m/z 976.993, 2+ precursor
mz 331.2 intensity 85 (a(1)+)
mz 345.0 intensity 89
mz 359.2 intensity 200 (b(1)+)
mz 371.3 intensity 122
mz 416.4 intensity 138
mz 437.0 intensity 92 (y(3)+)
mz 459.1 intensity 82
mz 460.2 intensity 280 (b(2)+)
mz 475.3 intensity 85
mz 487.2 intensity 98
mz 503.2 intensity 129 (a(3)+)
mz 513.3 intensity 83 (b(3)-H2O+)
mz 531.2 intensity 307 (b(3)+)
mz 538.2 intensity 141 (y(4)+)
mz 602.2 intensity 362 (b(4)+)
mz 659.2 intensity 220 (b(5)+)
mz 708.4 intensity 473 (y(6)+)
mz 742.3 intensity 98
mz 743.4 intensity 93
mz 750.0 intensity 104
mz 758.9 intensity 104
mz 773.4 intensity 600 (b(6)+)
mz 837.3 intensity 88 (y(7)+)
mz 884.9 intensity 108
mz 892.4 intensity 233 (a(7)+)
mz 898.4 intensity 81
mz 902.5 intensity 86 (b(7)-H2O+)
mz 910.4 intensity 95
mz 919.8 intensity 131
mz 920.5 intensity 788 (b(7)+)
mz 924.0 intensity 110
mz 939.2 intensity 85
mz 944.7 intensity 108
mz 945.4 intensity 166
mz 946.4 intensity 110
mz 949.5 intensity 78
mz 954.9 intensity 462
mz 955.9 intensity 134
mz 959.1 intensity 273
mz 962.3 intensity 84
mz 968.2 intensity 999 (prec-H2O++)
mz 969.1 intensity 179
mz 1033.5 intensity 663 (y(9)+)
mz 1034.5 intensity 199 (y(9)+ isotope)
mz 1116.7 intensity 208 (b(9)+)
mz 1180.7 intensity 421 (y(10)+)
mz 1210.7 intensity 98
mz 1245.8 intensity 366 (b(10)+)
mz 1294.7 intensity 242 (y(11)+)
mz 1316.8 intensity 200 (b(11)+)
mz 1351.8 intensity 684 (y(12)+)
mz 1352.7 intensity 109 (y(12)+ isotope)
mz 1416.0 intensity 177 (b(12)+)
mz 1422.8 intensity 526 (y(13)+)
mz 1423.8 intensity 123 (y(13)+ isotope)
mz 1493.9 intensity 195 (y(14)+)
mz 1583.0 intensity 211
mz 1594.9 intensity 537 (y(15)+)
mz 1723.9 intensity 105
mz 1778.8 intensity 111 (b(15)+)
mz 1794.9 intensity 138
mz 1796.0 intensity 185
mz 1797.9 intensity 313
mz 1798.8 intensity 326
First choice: (+229.16)-ETAAGNFPVEAVTMMR
Confidence: 0.99
Matched intensity: 68%; Measured neutral mass: 1951.971 Da; Order not fixed by the main ion series: P8-V9

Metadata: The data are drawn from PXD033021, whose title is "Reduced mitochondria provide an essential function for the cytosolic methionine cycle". Material from Paratrimastix pyriformis was analysed. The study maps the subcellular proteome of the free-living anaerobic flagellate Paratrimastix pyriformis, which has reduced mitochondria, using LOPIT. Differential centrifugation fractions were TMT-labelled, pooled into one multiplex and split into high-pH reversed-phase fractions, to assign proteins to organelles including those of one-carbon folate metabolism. Peptides were generated by digestion with trypsin. Instrument: Orbitrap Fusion; fragmentation: CID. MS2 resolution: low (0.5 m/z tolerance).